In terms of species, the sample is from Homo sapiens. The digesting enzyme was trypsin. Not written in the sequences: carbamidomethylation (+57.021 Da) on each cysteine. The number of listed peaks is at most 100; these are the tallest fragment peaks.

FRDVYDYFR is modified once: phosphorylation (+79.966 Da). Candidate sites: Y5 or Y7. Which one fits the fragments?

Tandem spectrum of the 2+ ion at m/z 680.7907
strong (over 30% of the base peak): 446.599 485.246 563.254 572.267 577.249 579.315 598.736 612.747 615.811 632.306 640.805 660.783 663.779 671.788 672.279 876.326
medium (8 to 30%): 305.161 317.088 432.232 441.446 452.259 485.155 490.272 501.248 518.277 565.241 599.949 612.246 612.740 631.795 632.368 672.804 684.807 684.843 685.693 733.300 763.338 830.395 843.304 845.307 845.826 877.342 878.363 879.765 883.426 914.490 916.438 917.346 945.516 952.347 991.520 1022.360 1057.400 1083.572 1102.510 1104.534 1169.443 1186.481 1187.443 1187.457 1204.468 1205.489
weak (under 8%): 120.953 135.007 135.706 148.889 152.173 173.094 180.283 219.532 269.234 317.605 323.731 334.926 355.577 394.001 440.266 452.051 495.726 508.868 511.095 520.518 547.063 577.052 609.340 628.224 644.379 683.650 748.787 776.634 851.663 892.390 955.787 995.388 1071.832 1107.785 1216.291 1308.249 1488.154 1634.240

Modified at Y5: FRDVY[+79.9663]DYFR. The ion evidence from y3 at 485.246 and b6 at 876.326 matches a modified Y5 and not a modification on Y7.

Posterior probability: 0.85
Annotation: 305.161 is y2-17 | 485.246 is y3 | 490.272 is a4 | 501.248 is b4-17 | 518.277 is b4 | 598.736 is y8-17^2 | 631.795 is precursor-98^2 | 671.788 is precursor-18^2 | 672.279 is precursor-17^2 | 843.304 is y5 | 876.326 is b6 | 1022.360 is b7-17 | 1057.400 is y7 | 1169.443 is b8-17 | 1186.481 is b8